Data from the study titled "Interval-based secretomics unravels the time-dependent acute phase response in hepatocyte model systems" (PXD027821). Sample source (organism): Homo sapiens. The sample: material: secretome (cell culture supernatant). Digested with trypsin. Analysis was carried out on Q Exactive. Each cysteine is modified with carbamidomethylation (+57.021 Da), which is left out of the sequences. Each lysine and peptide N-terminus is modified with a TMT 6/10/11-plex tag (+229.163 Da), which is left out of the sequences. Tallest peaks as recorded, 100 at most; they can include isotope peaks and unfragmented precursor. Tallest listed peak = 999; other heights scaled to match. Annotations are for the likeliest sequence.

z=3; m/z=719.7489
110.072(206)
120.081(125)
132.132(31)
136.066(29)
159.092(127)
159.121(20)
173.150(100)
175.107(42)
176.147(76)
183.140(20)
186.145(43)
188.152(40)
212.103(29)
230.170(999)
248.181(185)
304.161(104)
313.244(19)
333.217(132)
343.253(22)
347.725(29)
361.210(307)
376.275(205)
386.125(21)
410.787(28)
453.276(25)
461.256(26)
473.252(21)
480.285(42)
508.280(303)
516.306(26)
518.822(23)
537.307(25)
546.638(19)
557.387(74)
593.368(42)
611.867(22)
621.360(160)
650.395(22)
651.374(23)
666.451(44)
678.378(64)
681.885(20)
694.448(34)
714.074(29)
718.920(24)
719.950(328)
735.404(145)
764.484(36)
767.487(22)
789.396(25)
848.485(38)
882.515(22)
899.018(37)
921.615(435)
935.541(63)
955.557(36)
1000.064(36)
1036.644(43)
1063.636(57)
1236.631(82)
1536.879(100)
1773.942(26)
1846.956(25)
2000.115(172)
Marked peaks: imm F at 120.08; imm W at 159.09; intact tag at 230.17; a1 at 333.22; b1 at 361.21; y1 at 376.28; y3^2 at 410.79; a2 at 480.29; b2 at 508.28; y5^2 at 518.82; a3 at 593.37; y6^2 at 611.87; b3 at 621.36; b4 at 678.38; precursor-NH3^3 at 714.07; b5 at 735.40; b6 at 848.49; y12^2 at 899.02; y4 at 921.62; y5 at 1036.64; b9 at 1236.63; y10 at 1536.88
Call: MFIGGLSWDTSKK, 99%
Mods: only the fixed ones; Protein: Heterogeneous nuclear ribonucleoprotein D-like (HNRNPDL, O14979); Location: 150-162; Order not shown by the fragments: S11-K12